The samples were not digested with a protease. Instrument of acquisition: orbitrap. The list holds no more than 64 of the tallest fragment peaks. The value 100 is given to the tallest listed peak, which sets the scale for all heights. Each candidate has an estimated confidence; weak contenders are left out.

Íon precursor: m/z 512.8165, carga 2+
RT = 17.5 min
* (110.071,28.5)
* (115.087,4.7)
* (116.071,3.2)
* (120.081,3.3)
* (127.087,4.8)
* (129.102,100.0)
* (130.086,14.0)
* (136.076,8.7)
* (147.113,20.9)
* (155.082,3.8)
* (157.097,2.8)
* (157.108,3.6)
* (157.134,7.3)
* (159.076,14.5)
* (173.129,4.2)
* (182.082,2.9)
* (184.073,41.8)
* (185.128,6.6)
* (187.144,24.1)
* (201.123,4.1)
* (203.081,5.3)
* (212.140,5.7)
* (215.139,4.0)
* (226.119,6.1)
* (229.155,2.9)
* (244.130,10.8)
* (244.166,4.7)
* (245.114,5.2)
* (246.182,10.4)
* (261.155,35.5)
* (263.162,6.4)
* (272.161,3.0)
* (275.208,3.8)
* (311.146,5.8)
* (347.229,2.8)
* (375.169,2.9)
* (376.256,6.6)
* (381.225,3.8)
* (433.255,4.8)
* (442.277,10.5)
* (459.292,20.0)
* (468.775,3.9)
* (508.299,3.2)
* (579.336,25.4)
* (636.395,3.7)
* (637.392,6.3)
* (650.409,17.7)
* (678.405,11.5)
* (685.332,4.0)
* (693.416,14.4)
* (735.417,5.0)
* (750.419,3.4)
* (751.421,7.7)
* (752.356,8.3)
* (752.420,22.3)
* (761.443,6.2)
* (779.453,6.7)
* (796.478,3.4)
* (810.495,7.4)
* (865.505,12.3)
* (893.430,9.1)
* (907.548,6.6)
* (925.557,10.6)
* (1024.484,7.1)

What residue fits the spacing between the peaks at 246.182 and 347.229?
Gap 101.047: threonine (T), residue mass 101.048.

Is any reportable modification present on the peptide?
No, nothing to report.

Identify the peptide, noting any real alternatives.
{"TLARHVTKV": "99%"}

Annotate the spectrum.
imm(H) at 110.071, a2 at 187.144, b2 at 215.139, y2-NH3 at 229.155, y2 at 246.182, y3 at 347.229, b7-H2O 2+ at 381.225, b4 at 442.277, b5 at 579.336, a6 at 650.409, b6 at 678.405, b7-H2O at 761.443, b7 at 779.453, y7 at 810.495, b8 at 907.548

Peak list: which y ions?
y2, y3 and y7.

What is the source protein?
SH2 domain-containing protein 3C (SH2D3C, Q8N5H7), residues 589 to 597.